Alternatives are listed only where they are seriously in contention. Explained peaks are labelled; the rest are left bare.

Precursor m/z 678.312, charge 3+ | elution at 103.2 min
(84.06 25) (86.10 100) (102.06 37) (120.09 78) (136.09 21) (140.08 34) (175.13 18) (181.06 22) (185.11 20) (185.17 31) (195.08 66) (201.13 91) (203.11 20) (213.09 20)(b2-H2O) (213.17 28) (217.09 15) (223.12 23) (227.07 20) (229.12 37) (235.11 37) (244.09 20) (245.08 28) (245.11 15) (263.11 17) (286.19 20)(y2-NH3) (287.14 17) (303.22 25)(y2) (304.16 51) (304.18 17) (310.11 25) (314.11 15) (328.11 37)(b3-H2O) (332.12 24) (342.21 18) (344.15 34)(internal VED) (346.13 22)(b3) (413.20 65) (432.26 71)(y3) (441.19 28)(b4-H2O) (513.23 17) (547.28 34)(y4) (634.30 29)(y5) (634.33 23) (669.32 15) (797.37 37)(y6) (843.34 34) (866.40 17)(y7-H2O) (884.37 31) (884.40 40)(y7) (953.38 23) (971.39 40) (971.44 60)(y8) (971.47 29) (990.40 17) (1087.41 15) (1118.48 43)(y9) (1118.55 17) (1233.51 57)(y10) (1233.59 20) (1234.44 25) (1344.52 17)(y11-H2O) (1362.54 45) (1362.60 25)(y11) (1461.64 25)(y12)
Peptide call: ETDLIVEDFSSYSDERK
Confidence in the match: 0.99
Molecular formula: C87H133N21O35
Theoretical neutral mass: 2031.9273 Da
Share of listed intensity explained: 32%
Bond coverage: 12 of 16
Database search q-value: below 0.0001
Observed mass: 2031.914 Da

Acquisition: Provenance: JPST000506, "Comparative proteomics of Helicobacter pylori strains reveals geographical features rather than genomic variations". The sample: organism: Helicobacter pylori. The sample was digested using trypsin.